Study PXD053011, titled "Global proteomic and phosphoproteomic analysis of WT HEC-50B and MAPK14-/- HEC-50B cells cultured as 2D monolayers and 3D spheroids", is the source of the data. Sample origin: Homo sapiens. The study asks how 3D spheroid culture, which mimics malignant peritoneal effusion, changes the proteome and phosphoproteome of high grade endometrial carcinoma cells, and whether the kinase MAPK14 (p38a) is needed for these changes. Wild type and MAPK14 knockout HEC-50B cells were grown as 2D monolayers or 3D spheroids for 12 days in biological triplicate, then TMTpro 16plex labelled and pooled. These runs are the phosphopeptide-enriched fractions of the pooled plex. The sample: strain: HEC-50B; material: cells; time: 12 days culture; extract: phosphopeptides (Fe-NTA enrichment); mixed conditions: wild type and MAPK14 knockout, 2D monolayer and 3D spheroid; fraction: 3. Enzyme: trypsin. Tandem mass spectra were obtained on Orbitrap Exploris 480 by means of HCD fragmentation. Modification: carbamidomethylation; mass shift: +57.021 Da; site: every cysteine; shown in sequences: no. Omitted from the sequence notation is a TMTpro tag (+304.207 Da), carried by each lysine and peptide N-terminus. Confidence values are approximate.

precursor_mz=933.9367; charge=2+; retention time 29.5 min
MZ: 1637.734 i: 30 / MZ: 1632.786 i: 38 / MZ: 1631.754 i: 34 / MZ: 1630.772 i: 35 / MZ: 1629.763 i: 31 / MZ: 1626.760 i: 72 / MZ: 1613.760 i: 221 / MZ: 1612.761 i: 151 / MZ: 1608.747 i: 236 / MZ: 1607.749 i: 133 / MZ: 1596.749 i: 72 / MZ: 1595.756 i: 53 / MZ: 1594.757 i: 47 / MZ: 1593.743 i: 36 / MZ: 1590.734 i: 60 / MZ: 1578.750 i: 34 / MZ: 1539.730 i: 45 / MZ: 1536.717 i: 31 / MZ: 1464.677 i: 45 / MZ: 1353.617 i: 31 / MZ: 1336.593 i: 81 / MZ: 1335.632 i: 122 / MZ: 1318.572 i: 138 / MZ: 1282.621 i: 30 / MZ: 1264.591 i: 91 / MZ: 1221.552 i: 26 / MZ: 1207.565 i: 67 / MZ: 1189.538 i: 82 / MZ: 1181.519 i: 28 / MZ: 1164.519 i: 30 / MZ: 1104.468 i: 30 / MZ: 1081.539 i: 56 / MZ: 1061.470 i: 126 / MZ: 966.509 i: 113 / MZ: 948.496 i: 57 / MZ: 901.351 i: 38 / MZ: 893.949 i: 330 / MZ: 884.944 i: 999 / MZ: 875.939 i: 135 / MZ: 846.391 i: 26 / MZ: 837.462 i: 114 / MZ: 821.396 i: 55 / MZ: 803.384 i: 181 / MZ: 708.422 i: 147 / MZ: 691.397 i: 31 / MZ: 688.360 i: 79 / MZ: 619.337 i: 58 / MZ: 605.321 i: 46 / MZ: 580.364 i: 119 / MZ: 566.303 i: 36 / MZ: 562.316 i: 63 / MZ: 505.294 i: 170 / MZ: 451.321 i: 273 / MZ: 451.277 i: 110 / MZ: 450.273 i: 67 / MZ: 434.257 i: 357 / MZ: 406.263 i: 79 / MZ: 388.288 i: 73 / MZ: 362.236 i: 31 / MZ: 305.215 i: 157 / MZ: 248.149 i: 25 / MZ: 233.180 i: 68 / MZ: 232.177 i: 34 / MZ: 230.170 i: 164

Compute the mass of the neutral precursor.
1865.859 Da, calculated as (m/z − 1.00728) × 2.

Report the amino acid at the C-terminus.
Lysine (K).

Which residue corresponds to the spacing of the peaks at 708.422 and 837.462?
The peaks are 129.040 apart, matching glutamate (E) with residue mass 129.043.

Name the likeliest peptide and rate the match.
EAGGS[Phospho]DEEQEK (very high)

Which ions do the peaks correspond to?
305.215 cleaved tag
406.263 a1
434.257 b1
451.321 y1
505.294 b2
562.316 b3
580.364 y2
619.337 b4
688.360 b5-H3PO4
691.397 y3-NH3
708.422 y3
803.384 b6-H3PO4
837.462 y4
884.944 precursor-H3PO4++
948.496 y5-H2O
966.509 y5
1061.470 b8-H3PO4
1081.539 y6
1189.538 b9-H3PO4
1264.591 y9-H3PO4
1318.572 b10-H3PO4
1335.632 y10-H3PO4

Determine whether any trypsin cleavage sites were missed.
It has none.

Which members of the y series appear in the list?
y1, y2, y3, y4, y5 and y6.

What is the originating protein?
RNA polymerase II-associated factor 1 homolog (PAF1, Q8N7H5), residues 390 to 400.